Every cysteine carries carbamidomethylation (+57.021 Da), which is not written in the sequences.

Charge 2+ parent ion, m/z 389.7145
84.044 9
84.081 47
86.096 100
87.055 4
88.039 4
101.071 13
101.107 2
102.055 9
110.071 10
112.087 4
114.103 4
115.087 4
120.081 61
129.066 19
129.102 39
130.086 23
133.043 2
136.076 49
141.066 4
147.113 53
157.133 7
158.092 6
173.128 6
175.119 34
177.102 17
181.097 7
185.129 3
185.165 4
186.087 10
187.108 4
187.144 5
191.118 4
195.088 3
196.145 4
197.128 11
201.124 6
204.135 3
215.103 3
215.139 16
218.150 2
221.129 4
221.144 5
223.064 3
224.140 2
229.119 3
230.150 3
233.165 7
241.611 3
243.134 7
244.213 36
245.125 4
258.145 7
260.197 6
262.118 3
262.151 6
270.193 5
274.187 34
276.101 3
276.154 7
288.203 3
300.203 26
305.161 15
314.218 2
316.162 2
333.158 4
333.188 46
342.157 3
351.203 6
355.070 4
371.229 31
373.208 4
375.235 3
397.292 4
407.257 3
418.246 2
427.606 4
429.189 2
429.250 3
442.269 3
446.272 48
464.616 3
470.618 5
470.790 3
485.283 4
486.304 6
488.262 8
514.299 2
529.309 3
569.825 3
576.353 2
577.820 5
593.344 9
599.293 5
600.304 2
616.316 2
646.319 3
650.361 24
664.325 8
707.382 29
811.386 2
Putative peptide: AGGFIASR
Est. probability: 0.99
Modifications: none; Formula: C34H55N11O10; Calculated mass: 777.4133 Da; Share of listed intensity explained: 40%; Bond coverage: 7 of 7; Protein's organism: Entamoeba histolytica; Observed mass: 777.414 Da
Assigned peaks:
* 86.10 = imm(L/I)
* 101.07 = a2
* 112.09 = imm(R-NH3)
* 120.08 = imm(F)
* 129.07 = b2
* 158.09 = a3
* 175.12 = y1
* 186.09 = b3
* 245.13 = y2-NH3
* 262.12 = GGF internal
* 262.15 = y2
* 305.16 = a4
* 316.16 = y3-NH3
* 333.16 = b4
* 333.19 = y3
* 429.25 = y4-NH3
* 446.27 = y4
* 593.34 = y5
* 650.36 = y6
* 707.38 = y7

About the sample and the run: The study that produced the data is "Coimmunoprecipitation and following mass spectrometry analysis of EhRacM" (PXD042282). Sample species: Entamoeba histolytica HM-1:IMSS. Conditions of this sample: strain: HM-1:IMSS; material: trophozoites; genotype: empty vector (pEhEx-HA mock); treatment: DSP crosslinking; medium: BIS medium; extract: anti-HA co-immunoprecipitation eluate. Peptides were produced with trypsin as the protease. Instrument: Orbitrap Fusion Lumos.